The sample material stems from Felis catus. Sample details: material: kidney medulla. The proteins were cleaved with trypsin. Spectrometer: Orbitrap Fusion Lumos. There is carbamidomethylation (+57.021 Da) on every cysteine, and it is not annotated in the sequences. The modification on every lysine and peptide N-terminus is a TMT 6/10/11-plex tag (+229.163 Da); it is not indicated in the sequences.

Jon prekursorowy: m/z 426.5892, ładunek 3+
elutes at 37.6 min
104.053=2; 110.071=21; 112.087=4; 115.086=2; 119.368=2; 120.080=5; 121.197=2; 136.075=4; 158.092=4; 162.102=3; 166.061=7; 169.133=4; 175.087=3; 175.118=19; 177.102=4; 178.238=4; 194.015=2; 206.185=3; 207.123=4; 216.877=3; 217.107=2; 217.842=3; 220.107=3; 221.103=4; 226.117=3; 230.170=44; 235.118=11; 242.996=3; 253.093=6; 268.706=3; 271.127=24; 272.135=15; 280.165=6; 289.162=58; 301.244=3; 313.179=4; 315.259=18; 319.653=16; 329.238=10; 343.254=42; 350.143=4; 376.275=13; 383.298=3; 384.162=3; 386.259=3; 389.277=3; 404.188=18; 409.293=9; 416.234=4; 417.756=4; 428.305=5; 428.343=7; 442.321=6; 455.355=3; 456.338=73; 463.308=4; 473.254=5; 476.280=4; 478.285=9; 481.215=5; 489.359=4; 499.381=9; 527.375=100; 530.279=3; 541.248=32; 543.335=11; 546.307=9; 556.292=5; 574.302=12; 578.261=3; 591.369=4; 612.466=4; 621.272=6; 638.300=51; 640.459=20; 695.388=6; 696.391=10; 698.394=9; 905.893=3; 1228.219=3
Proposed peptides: {"IIALPHDNR": 0.99}
Modifications: only the fixed ones | Calculated monoisotopic mass: 1276.7455 Da | Error: +0.2 ppm | Share of listed intensity explained: 70% | Protein's organism: Felis catus | Precursor neutral mass: 1276.746 Da | Order not shown by the fragments: none
Labelled peaks:
| m/z | ion |
|---|---|
| 110.07 | immonium H |
| 112.09 | immonium R-17 |
| 158.09 | y1-17 |
| 175.12 | y1 |
| 207.12 | internal-PH-28 |
| 230.17 | intact tag |
| 235.12 | internal-PH |
| 253.09 | internal-HD |
| 271.13 | y4^2+ |
| 272.14 | y2-17 |
| 289.16 | y2 |
| 315.26 | a1 |
| 319.65 | y5^2+ |
| 343.25 | b1 |
| 350.14 | internal-PHD |
| 404.19 | y3 |
| 428.34 | a2 |
| 456.34 | b2 |
| 499.38 | a3 |
| 527.38 | b3 |
| 541.25 | y4 |
| 612.47 | a4 |
| 621.27 | y5-17 |
| 638.30 | y5 |
| 640.46 | b4 |